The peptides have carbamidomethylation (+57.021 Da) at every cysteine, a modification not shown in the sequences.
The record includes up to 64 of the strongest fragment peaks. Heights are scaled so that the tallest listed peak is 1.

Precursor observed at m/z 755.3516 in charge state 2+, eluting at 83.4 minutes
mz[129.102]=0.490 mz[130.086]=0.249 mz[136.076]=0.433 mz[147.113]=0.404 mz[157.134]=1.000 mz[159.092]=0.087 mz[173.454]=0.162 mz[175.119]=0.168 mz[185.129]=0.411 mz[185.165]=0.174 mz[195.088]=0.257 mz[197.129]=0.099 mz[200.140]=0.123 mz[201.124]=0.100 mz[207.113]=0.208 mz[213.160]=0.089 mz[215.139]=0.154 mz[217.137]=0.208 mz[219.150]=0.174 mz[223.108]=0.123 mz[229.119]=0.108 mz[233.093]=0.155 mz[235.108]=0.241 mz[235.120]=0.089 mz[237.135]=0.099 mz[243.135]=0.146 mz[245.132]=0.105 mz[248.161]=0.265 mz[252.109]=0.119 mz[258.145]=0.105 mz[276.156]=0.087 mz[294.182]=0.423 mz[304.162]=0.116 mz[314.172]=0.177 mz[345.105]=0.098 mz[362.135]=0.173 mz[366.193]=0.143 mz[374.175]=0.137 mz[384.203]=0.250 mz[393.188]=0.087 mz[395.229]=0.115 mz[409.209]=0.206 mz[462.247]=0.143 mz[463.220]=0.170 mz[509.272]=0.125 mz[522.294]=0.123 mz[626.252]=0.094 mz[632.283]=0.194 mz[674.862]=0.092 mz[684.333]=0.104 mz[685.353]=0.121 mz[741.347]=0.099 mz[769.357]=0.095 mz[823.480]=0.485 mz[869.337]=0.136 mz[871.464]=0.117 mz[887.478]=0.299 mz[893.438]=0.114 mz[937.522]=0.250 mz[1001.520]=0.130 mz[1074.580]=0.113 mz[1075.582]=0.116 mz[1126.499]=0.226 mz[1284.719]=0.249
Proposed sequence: FVHGNWMENFTK
Chance of being right: 0.99
Other possibilities: none in contention
Formula: C70H96N18O18S; Calculated mass: 1508.6871 Da; Precursor mass error: +1.0 ppm; Protein match: Methyltransferase domain protein (HMPREF0397_0765, D5RC30); Species: Fusobacterium nucleatum
Ion assignments: y1 at 147.11, y2 at 248.16, y3 at 395.23, y4 at 509.27, y6 at 769.36, y9 at 1126.50, y10^2+ at 632.28, b3 at 384.20, b6 at 741.35, y1-H2O at 129.10, y1-NH3 at 130.09, b3-H2O at 366.19, a2 at 219.15, imm W at 159.09

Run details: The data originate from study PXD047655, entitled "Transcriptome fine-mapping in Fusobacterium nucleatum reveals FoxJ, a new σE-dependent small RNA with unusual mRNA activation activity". This sample is of Fusobacterium nucleatum subsp. nucleatum ATCC 23726 origin. The peptides result from digestion with trypsin. Recorded with HCD fragmentation (instrument: Orbitrap Fusion).